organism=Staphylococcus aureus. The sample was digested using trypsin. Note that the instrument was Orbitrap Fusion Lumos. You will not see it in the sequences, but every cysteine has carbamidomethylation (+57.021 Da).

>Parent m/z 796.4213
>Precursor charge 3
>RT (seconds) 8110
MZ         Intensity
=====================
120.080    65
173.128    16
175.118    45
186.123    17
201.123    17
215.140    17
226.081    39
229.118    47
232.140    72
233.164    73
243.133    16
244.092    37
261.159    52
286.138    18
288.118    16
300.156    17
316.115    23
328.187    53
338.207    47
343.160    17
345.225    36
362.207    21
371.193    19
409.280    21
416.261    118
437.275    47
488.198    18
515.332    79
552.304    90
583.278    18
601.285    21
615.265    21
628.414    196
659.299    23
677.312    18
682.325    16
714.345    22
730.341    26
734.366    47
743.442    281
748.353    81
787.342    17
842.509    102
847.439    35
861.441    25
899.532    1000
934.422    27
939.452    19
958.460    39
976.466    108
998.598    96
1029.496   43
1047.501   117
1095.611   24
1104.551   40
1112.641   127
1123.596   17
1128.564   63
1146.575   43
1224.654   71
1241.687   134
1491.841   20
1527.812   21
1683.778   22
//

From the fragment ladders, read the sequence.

Neutral mass 2386.242 Da (precursor m/z 796.4213, 3+).

y-ion ladder, read starting at the C-terminus, from H2O plus a proton (19.018):
y1 175.118: +156.100 = R
y2 232.140: +57.022 = G
y3 345.225: +113.085 = L/I
y4 416.261: +71.036 = A
y5 515.332: +99.071 = V
y6 628.414: +113.082 = L/I
y7 743.442: +115.028 = D
y8 842.509: +99.067 = V
y9 899.532: +57.023 = G
y10 998.598: +99.066 = V
y11 1112.641: +114.043 = N
y12 1241.687: +129.046 = E
Mass difference, last y ion to MH+: 1145.56 = a gap of unknown composition

b ions: N-terminus first, starting mass one proton (1.007):
b2 261.159: +260.152 = perhaps F + L/I (order unknown)
b3 362.207: +101.048 = T
b ion 677.312: +315.105 = perhaps E + W (order unknown)
b ion 748.353: +71.041 = A
b ion 861.441: +113.088 = L/I
b ion 976.466: +115.025 = D
b ion 1047.501: +71.035 = A
b ion 1146.575: +99.074 = V

From these steps alone: [260.152 Da]T[315.105 Da]ALDAVENVGVDLVALGR. Each L may be isoleucine.

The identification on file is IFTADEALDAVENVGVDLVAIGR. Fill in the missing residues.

260.152 = IF (calculated 260.152)
315.105 = ADE (calculated 315.107)
Its calculated mass is 2386.238 Da, and the precursor gives 2386.242.

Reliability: confident
Ions assigned: 120.080 is imm(F), 175.118 is y1, 201.123 is LD-CO internal, 226.081 is EN-H2O internal, 229.118 is LD internal, 232.140 is y2, 233.164 is a2, 244.092 is EN internal, 261.159 is b2, 286.138 is DAV internal, 288.118 is TAD internal, 300.156 is ALD internal, 316.115 is ADE internal, 328.187 is VDL internal, 343.160 is VEN internal, 345.225 is y3, 362.207 is b3, 371.193 is ALDA internal, 416.261 is y4, 515.332 is y5, 628.414 is y6, 659.299 is b6-H2O, 677.312 is b6, 730.341 is b7-H2O, 743.442 is y7, 748.353 is b7, 842.509 is y8, 861.441 is b8, 899.532 is y9, 958.460 is b9-H2O, 976.466 is b9, 998.598 is y10, 1029.496 is b10-H2O, 1047.501 is b10, 1095.611 is y11-NH3, 1112.641 is y11, 1128.564 is b11-H2O, 1146.575 is b11, 1224.654 is y12-NH3, 1241.687 is y12